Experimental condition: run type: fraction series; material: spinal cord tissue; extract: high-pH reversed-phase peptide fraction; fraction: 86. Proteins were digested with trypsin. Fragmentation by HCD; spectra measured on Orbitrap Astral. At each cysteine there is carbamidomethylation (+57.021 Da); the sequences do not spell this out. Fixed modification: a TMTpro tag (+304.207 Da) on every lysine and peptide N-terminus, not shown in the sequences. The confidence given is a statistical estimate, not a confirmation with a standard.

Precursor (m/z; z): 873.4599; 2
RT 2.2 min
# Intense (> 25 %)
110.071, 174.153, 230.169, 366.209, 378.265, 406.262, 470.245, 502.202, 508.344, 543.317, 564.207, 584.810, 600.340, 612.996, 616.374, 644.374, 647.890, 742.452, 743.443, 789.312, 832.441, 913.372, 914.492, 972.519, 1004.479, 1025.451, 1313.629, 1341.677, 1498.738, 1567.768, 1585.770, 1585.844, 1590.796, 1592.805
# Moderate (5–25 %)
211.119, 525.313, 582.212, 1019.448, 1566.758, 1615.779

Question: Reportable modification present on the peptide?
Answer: None to report.

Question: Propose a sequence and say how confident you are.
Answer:
#1 THTMGGDFSGK | 99%

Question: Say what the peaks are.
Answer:
ion	m/z
b1	406.262
immonium H	110.071
y2	508.344
a1	378.265
b2	543.317
y6	914.492
b5	832.441
b7	1004.479
b3	644.374
y4	742.452
a3	616.374
b2-H2O	525.313